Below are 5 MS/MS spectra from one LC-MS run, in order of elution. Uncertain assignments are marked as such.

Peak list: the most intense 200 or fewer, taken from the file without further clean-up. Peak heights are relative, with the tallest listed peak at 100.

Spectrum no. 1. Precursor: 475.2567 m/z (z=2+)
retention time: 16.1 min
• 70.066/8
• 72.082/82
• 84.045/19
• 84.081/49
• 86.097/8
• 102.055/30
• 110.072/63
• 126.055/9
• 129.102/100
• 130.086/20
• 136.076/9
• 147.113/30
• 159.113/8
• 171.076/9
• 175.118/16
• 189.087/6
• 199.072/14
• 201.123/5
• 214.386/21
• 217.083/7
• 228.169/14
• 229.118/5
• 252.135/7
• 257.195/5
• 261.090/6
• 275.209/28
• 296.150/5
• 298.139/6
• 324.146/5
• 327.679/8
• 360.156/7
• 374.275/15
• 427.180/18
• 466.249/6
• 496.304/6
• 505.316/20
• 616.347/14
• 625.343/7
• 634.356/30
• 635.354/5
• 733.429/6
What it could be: {"ESVEMVKK": "high"}
Chemical formula: C40H72N10O14S; Monoisotopic mass: 948.4950 Da; Error: +4.0 ppm; Observed mass: 948.499 Da; Residues the ladder does not order: E1-S2
Ion assignments: y1+ (147.113), y2+ (275.209), y3+ (374.275), y4+ (505.316), y5+ (634.356), y6+ (733.429), b2+ (217.083), y1-H2O+ (129.102), y1-NH3+ (130.086), y2-H2O+ (257.195), y5-H2O+ (616.347), b2-H2O+ (199.072), b3-H2O+ (298.139), b4-H2O+ (427.180), a1+ (102.055), a2+ (189.087), prec-H2O++ (466.249), int(VE-CO) (201.123), int(VK) (228.169), int(VE) (229.118), int(EM) (261.090), int(VEM) (360.156), immonium V (72.082), immonium E-H2O (84.045), immonium K-NH3 (84.081), y5+ isotope (635.354)

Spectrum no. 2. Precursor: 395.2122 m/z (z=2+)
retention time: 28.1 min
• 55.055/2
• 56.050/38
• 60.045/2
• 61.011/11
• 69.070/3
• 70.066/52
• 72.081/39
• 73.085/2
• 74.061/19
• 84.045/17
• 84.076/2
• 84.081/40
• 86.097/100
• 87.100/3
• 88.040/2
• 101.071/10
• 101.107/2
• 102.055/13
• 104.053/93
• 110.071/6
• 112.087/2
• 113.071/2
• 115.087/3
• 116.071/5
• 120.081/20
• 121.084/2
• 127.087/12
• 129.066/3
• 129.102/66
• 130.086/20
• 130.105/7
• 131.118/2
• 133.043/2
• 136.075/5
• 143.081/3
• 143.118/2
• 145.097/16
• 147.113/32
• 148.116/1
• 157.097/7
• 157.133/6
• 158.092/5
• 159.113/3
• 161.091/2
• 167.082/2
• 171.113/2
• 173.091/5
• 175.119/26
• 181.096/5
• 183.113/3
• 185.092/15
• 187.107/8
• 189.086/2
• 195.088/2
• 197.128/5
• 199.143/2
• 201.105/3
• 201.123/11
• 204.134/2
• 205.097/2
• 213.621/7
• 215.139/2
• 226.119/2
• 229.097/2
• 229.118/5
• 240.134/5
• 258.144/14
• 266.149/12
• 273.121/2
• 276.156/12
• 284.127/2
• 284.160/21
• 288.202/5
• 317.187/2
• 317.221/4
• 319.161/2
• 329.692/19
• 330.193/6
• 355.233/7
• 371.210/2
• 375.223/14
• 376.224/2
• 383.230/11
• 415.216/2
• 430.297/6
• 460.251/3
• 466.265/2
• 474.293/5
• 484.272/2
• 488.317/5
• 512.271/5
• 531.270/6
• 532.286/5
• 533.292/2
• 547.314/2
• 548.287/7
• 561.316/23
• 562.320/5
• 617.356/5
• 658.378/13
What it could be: {"MPSVVEK": "fairly high"}
Chemical formula: C34H60N8O11S; Monoisotopic mass: 788.4102 Da; Error: -0.5 ppm; Observed mass: 788.410 Da; Residues the ladder does not order: none
Ion assignments: y1+ (147.113), y2+ (276.156), y3+ (375.223), y4+ (474.293), y6+ (658.378), y6++ (329.692), b2+ (229.097), y1-H2O+ (129.102), y1-NH3+ (130.086), y2-H2O+ (258.144), a2+ (201.105), int(PSV-H2O) (266.149), int(PSV) (284.160), int(PSVV) (383.230), int(SVVE) (415.216), int(PSVVE) (512.271), immonium S (60.045), immonium P (70.066), immonium V (72.081), immonium E-H2O (84.045), immonium K-NH3 (84.081), immonium K (101.107), immonium E (102.055), immonium M (104.053), immonium V isotope (73.085), y1-H2O+ isotope (130.105), y1+ isotope (148.116), y6++ isotope (330.193), y3+ isotope (376.224)

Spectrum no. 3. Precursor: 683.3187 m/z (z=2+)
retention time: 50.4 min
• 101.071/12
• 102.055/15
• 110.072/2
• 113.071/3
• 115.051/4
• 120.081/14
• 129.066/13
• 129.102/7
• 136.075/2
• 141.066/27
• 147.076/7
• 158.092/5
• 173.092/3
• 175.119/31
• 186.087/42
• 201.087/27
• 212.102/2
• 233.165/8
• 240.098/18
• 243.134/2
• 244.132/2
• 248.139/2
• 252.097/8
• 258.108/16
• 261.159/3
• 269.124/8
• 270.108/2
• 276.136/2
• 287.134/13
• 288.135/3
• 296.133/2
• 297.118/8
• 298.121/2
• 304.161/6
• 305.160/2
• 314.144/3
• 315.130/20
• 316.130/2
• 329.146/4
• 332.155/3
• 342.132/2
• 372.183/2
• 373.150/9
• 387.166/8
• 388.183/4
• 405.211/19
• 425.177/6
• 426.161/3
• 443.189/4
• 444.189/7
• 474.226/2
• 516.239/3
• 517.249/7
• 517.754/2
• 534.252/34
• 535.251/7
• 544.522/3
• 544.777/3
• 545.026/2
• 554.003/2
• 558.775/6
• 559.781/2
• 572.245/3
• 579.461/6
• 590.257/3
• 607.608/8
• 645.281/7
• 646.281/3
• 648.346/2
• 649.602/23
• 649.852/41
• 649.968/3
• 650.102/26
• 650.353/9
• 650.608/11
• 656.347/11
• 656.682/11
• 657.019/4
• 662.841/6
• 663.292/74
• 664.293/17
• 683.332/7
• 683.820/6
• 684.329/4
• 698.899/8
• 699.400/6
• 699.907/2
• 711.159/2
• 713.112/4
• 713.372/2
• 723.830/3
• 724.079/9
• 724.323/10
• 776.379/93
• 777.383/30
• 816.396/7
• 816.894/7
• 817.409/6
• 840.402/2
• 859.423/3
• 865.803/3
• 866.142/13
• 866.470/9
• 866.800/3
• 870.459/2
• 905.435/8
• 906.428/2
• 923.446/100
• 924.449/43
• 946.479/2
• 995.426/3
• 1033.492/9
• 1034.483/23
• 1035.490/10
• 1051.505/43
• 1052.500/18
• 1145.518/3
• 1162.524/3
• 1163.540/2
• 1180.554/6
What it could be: not identified
Observed mass: 1364.623 Da

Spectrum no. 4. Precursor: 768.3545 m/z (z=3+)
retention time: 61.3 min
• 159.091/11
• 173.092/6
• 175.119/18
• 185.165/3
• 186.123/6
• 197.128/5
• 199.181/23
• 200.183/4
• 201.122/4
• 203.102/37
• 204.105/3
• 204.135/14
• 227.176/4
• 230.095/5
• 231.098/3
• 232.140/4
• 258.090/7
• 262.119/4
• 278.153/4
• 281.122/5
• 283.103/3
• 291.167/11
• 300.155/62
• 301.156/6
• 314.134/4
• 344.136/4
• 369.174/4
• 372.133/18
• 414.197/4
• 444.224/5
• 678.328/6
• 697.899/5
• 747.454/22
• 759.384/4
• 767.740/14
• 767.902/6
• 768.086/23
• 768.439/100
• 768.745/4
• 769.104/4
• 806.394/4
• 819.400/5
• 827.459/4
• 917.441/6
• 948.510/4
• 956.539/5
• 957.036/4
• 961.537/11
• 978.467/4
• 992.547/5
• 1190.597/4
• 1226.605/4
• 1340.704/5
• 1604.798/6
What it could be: no confident match
Observed mass: 2302.042 Da

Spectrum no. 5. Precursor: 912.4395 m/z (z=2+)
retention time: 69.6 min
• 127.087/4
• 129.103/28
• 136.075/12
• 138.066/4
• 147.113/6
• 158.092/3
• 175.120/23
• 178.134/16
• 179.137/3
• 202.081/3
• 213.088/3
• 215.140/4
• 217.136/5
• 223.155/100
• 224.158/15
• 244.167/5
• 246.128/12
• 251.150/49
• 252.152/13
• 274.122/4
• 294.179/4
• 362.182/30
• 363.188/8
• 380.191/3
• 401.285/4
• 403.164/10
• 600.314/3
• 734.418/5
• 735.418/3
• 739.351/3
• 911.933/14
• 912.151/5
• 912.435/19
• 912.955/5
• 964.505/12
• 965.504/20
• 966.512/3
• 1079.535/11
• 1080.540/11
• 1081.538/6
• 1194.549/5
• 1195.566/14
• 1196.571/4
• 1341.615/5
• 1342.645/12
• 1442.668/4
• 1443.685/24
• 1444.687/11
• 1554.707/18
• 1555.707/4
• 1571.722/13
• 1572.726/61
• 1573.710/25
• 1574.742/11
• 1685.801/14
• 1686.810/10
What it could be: no reliable match
Observed mass: 1822.864 Da

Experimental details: The sample comes from Dreissena polymorpha. Cleaved with trypsin. Tandem mass spectra were obtained on Q Exactive HF.